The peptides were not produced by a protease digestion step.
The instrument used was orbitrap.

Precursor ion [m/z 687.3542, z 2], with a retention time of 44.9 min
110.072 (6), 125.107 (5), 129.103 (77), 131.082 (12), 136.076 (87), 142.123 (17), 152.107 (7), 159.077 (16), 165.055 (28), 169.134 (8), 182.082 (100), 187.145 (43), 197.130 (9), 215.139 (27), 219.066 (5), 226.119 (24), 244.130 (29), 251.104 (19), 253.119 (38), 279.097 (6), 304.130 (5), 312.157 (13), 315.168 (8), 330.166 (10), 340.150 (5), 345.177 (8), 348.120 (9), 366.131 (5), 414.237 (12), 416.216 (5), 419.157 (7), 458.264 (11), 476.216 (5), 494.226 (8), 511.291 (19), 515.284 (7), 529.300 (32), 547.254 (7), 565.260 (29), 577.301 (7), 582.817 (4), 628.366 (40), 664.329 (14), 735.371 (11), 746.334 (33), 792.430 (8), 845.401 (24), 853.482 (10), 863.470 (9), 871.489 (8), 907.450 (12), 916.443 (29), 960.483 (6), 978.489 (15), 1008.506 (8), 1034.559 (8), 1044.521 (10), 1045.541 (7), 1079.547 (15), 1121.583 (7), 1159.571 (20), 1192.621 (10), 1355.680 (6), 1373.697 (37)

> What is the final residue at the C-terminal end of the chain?
Y, tyrosine.

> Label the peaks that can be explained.
y1 182.082 | y2 253.119 | y3 340.150 | y6 746.334 | y7 845.401 | y8 916.443 | y10 1159.571 | b2 215.139 | b3 330.166 | b4 458.264 | b5 529.300 | b6 628.366 | b8 871.489 | b9 1034.559 | b10 1121.583 | b11 1192.621 | b2-H2O 197.130 | b3-H2O 312.157 | b5-H2O 511.291 | b8-H2O 853.482 | a2 187.145 | prec 1373.697 | internal SA-CO 131.082 | internal SA 159.077 | internal DK 244.130 | internal YS 251.104 | internal DY 279.097 | internal DKA 315.168 | internal TDK 345.177 | internal DYS-H2O 348.120 | internal DYS 366.131 | internal DKAV 414.237 | internal TDKA 416.216 | internal KDYS 494.226 | imm. Y 136.076

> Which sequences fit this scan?
LTDKAVKDYSAY
Match confidence: confident, 99%